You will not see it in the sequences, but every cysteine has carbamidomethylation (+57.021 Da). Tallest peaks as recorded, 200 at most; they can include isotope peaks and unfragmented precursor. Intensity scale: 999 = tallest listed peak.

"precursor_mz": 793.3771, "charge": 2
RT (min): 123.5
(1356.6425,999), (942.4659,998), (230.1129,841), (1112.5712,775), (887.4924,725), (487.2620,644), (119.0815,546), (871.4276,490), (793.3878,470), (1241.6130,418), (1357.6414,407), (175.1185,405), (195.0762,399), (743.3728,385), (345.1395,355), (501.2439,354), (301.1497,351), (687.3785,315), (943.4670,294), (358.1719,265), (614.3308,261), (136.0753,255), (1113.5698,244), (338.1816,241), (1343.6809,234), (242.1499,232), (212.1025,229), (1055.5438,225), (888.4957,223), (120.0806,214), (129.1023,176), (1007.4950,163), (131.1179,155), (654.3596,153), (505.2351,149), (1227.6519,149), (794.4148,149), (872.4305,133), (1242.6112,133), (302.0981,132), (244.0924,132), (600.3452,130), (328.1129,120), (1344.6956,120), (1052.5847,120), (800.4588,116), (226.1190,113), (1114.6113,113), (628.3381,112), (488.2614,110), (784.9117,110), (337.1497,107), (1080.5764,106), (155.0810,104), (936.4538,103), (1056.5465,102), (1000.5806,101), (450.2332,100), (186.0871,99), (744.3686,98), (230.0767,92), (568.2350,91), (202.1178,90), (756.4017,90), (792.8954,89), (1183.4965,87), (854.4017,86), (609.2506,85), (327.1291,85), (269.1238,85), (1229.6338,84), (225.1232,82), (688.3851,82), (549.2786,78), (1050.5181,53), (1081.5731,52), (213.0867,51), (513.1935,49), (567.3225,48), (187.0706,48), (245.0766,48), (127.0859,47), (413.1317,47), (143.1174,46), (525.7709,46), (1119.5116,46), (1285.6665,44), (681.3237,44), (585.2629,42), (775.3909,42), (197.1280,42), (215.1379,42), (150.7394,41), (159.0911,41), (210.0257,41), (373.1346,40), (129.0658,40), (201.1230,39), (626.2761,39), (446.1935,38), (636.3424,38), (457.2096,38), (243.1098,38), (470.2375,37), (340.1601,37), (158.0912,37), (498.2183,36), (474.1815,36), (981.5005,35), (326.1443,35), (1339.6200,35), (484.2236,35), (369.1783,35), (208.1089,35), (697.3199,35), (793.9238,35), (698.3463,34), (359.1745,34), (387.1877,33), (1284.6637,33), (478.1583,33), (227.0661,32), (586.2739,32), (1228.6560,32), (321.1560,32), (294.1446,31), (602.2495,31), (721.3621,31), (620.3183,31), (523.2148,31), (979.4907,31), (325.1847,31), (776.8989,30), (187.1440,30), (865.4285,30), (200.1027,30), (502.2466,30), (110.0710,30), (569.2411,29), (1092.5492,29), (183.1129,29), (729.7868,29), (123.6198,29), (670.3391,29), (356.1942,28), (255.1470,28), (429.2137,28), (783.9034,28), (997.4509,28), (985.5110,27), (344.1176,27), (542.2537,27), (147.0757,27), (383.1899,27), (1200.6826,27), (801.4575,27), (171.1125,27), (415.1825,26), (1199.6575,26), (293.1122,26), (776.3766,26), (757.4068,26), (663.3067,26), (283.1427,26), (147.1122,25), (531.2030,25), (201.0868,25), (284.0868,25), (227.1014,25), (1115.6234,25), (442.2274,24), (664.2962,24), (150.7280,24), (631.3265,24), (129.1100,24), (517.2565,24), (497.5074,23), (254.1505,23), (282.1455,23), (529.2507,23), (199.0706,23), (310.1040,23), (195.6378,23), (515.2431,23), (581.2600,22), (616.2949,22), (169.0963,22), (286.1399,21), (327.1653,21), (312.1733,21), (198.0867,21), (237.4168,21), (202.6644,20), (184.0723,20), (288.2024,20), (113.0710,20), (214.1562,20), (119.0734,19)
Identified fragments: 175.12 -> y1, 338.18 -> y2, 501.24 -> y3, 614.33 -> y4, 743.37 -> y5, 871.43 -> y6, 942.47 -> y7, 1055.54 -> y8, 1112.57 -> y9, 1241.61 -> y10, 1356.64 -> y11, 230.11 -> b2, 345.14 -> b3, 474.18 -> b4, 531.20 -> b5, 158.09 -> y1-NH3, 321.16 -> y2-NH3, 854.40 -> y6-NH3, 1339.62 -> y11-NH3, 212.10 -> b2-H2O, 213.09 -> b2-NH3, 327.13 -> b3-H2O, 328.11 -> b3-NH3, 513.19 -> b5-H2O, 626.28 -> b6-H2O, 697.32 -> b7-H2O, 202.12 -> a2, 143.12 -> int(GL-CO), 171.11 -> int(GL), 187.07 -> int(EG), 200.10 -> int(AQ), 227.07 -> int(DE-H2O), 242.15 -> int(GLA), 244.09 -> int(QD), 245.08 -> int(DE), 284.09 -> int(DEG-H2O), 302.10 -> int(DEG), 373.13 -> int(QDE), 415.18 -> int(DEGL), 442.23 -> int(LAQE), 136.08 -> Imm-Y, 502.25 -> y3 M+1, 872.43 -> y6 M+1, 943.47 -> y7 M+1, 1056.55 -> y8 M+1, 1113.57 -> y9 M+1, 1242.61 -> y10 M+1, 1357.64 -> y11 M+1
Best match: TQDEGLAQELYYR
Conf.: 99%
Alternatives: -
Elemental formula: C69H104N18O25
Monoisotopic mass: 1584.7420 Da
Bonds covered: 11 of 12
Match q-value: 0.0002
Neutral mass: 1584.740 Da
Order not shown by the fragments: T1-Q2
Probable co-eluting peptide: RPDVVSPGGNAFGEEM(+15.99)TATCLR/3 at m/z 794.04, with 288.20 -> y2, 549.28 -> y4, 567.32 -> b5, 620.32 -> y5, 654.36 -> b6, 721.36 -> y6, 979.49 -> b10

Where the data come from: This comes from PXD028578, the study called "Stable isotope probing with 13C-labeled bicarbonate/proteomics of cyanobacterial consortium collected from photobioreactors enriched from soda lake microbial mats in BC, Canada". Species sampled: Phormidium sp. OSCR. enzyme=trypsin. Acquired on Q Exactive with HCD.